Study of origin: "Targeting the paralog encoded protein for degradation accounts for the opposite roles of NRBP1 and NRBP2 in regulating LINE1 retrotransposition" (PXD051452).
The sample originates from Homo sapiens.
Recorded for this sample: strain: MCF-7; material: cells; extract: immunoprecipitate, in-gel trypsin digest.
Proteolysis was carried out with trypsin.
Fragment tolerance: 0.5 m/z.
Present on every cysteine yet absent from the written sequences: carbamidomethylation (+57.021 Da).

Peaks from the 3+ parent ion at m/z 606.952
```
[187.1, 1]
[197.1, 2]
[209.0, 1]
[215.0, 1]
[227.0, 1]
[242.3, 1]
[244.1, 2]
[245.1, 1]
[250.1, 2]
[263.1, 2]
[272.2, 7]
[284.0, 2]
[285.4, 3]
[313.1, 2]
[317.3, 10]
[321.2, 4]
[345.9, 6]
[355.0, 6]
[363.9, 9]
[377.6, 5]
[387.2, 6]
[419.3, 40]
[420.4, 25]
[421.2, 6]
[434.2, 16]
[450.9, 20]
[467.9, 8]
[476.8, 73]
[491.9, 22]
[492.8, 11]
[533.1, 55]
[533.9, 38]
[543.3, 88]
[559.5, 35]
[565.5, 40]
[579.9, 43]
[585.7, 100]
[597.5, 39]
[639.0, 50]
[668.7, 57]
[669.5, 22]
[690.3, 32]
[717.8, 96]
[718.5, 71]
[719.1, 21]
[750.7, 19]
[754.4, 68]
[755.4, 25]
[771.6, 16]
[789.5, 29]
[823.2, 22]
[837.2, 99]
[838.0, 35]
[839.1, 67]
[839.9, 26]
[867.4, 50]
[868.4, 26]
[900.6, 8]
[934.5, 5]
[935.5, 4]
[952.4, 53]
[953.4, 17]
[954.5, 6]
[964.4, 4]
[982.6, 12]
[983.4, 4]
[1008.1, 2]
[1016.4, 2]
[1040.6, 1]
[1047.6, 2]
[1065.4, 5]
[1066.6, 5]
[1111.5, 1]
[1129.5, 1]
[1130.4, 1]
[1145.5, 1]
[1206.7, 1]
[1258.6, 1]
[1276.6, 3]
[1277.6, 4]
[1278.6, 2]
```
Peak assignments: y5++ at 317.3 | y6++ at 345.9 | y7++ at 419.3 | b8++ at 434.2 | y8-H2O++ at 467.9 | y8++ at 476.8 | b9++ at 491.9 | y9++ at 533.1 | b10++ at 565.5 | y6 at 690.3 | b7 at 754.4 | b7 M+1 at 755.4 | b15++ at 823.2 | y7 at 837.2 | y7 M+1 at 838.0 | b8 at 867.4 | b8 M+1 at 868.4 | y8 at 952.4 | y8 M+1 at 953.4 | b9-H2O at 964.4 | b9 at 982.6 | b9 M+1 at 983.4 | y9 at 1065.4 | b10 at 1129.5 | b10 M+1 at 1130.4
Leading candidate: (ac)-M(ox)PGPPESLDM(ox)GPLTFR (strong, 85%) or none of these (very weak, 15%)
Modifications: acetylation on the N-terminus, oxidation on M1 and oxidation on M10
Formula: C79H123N19O26S2
Calculated monoisotopic mass: 1817.8328 Da
Explained intensity: 42%
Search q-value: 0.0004